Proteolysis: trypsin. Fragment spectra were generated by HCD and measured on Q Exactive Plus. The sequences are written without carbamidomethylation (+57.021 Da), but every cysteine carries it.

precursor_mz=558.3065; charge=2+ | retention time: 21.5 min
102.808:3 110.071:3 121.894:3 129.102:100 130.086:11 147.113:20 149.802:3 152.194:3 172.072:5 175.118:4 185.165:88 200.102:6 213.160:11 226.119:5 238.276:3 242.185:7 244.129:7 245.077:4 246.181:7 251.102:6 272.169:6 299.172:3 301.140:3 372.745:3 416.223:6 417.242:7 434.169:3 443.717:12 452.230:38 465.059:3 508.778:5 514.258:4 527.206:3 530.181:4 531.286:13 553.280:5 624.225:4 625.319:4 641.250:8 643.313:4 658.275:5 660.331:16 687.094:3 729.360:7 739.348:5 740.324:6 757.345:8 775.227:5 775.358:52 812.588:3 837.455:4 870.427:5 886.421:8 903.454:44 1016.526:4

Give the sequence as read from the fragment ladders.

Neutral precursor mass: 1114.598 Da, from m/z 558.3065 at charge 2+.

Take water plus a proton (19.018) as the start and read the y series from the C-terminus:
y1 147.113: +128.095 = K
y2 246.181: +99.068 = V
y4 417.242: +171.061 = possibly G + N
y5 531.286: +114.044 = N
y6 660.331: +129.045 = E
y7 775.358: +115.027 = D
y8 903.454: +128.096 = K
From: last y ion; to: whole peptide (MH+); difference: 212.15 = possibly L/I + V

b series from the N-terminal end, starting value H+ (1.007):
b2 213.160: +212.153 = possibly L/I + V
b? 870.427: +657.267 = an unresolved gap
Last b ion to whole peptide (MH+, less water): 227.17 = possibly K + V

These singly charged ions give only part of the sequence: [gap 212.153]KDEN[gap 171.061]VK.

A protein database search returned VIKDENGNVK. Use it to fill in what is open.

212.153 = VI (calculated 212.152)
171.061 = GN (calculated 171.064)
Whole peptide: calculated 1114.598 Da, measured 1114.598.

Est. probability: 99%
Interpreted peaks: 129.102 -> y1-H2O, 130.086 -> y1-NH3, 147.113 -> y1, 172.072 -> int NG, 185.165 -> a2, 213.160 -> b2, 242.185 -> int IK, 244.129 -> int KD, 245.077 -> int DE, 246.181 -> y2, 417.242 -> y4, 443.717 -> y8-NH3^2, 452.230 -> y8^2, 514.258 -> y5-NH3, 531.286 -> y5, 660.331 -> y6, 757.345 -> y7-H2O, 775.358 -> y7, 870.427 -> b8, 886.421 -> y8-NH3, 903.454 -> y8